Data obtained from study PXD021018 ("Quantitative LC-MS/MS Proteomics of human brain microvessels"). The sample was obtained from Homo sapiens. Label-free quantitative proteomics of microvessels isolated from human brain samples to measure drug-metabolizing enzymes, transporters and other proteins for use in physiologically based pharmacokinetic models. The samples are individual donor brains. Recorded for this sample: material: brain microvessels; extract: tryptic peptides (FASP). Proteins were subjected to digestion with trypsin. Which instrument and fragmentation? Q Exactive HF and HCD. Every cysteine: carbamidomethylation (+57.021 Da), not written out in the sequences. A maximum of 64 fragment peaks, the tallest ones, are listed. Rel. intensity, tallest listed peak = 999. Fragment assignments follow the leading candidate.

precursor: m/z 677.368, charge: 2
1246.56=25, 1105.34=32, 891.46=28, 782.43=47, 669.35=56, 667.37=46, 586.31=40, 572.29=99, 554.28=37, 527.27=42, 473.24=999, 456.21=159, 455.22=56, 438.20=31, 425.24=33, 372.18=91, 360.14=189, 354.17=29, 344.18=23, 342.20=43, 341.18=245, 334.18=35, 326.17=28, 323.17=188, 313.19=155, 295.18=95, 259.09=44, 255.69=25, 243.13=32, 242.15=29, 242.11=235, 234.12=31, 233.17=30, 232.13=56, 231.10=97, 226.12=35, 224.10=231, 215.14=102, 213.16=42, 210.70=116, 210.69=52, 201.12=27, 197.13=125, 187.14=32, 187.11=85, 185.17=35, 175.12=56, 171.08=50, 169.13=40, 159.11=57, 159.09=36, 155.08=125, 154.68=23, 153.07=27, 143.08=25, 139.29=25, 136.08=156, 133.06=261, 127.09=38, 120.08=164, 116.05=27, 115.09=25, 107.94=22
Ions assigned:
m/z 133.06: y1
m/z 187.14: a2
m/z 197.13: b2-H2O
m/z 215.14: b2
m/z 224.10: internal PGS-H2O
m/z 232.13: y2
m/z 242.11: internal PGS
m/z 326.17: b3-H2O
m/z 341.18: internal VPGS
m/z 342.20: internal ELV
m/z 344.18: b3
m/z 354.17: internal EEL-H2O
m/z 360.14: internal TEE
m/z 372.18: internal EEL
m/z 455.22: b4-H2O
m/z 456.21: y5-NH3
m/z 473.24: y5
m/z 554.28: y6-H2O
m/z 572.29: y6
m/z 586.31: b5
m/z 667.37: b6-H2O
m/z 669.35: y7
m/z 782.43: b7
Best match: ITEELVPVPGSVN
Reliability: 99%
Modified residues: none
Calculated monoisotopic mass: 1352.7187 Da
Intensity explained: 59%
Bonds covered: 8 of 12
Protein match: Excitatory amino acid transporter 1 (SLC1A3, P43003)
Residues: 227-239
Neutral mass: 1352.721 Da
Order not fixed by the main ion series: I1-T2, E4-L5, P9-S11